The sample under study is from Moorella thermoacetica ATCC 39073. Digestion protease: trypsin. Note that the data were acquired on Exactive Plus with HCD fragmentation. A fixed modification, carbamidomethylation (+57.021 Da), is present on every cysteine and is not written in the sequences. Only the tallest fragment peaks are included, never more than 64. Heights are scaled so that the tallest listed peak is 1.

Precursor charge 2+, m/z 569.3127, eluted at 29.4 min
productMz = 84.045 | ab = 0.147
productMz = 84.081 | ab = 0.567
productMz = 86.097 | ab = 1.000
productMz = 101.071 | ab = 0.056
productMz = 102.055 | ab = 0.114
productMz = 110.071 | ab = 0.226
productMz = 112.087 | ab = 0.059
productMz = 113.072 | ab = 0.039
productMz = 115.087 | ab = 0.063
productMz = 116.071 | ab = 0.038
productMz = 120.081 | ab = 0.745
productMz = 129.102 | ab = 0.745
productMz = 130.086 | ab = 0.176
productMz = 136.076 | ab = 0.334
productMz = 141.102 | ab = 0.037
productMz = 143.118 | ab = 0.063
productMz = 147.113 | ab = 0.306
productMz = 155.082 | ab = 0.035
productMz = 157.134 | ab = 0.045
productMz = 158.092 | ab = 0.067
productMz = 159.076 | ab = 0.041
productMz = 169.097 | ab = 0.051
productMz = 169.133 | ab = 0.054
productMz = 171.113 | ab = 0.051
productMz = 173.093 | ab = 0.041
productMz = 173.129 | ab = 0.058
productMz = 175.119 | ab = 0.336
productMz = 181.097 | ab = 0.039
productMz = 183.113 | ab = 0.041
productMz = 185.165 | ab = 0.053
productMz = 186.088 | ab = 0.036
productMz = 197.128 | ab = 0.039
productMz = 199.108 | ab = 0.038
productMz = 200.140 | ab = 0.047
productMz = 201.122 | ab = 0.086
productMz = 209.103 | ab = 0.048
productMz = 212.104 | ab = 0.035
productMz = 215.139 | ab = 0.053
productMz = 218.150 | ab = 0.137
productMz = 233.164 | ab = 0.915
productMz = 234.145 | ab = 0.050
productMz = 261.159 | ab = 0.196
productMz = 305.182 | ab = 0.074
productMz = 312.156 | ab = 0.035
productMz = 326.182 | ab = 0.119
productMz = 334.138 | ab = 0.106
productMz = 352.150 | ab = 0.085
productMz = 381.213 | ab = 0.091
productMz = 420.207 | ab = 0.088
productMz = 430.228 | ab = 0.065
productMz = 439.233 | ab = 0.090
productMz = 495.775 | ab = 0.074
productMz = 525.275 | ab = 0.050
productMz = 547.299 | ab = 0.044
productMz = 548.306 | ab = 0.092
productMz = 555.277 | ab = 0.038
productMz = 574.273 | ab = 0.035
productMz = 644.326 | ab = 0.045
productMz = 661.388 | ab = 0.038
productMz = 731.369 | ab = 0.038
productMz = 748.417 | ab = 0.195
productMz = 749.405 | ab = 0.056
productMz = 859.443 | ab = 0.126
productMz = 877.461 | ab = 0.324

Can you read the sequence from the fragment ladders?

Neutral precursor mass: 1136.611 Da, from m/z 569.3127 at charge 2+.

Stepping through the y ions from the C-terminus, beginning from water plus a proton (19.018):
y1 147.113: +128.095 = K
y2 234.145: +87.032 = S
y3 305.182: +71.037 = A
y4 420.207: +115.025 = D
y5 548.306: +128.099 = K
y6 661.388: +113.082 = L/I
y7 748.417: +87.029 = S
y8 877.461: +129.044 = E
Beyond the last y ion, up to the whole peptide (MH+): 260.16 = a gap that fits F + L/I (order open)

Result: [260.16 Da]ESLKDASK, incomplete where a mass is shown. L = Leu or Ile.

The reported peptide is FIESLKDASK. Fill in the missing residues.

- FI: calculated 260.152, observed 260.16
Calculated mass 1136.608 Da; observed 1136.611 Da.

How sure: 0.99
Assigned peaks:
| m/z | ion |
|---|---|
| 147.113 | y1 +K |
| 234.145 | y2 +S |
| 305.182 | y3 +A |
| 420.207 | y4 +D |
| 548.306 | y5 +K |
| 661.388 | y6 +L |
| 748.417 | y7 +S |
| 877.461 | y8 +E |
| 439.233 | y8^2 |
| 495.775 | y9^2 +I |
| 261.159 | b2 +FI |
| 129.102 | y1-H2O |
| 130.086 | y1-NH3 |
| 859.443 | y8-H2O |
| 430.228 | y8-H2O^2 |
| 233.164 | a2 |
| 159.076 | internal-AS |
| 173.129 | internal-SL-CO |
| 183.113 | internal-SL-H2O |
| 201.122 | internal-SL |
| 84.045 | imm(E-H2O) |
| 84.081 | imm(K-NH3) |
| 86.097 | imm(L/I) |
| 102.055 | imm(E) |
| 120.081 | imm(F) |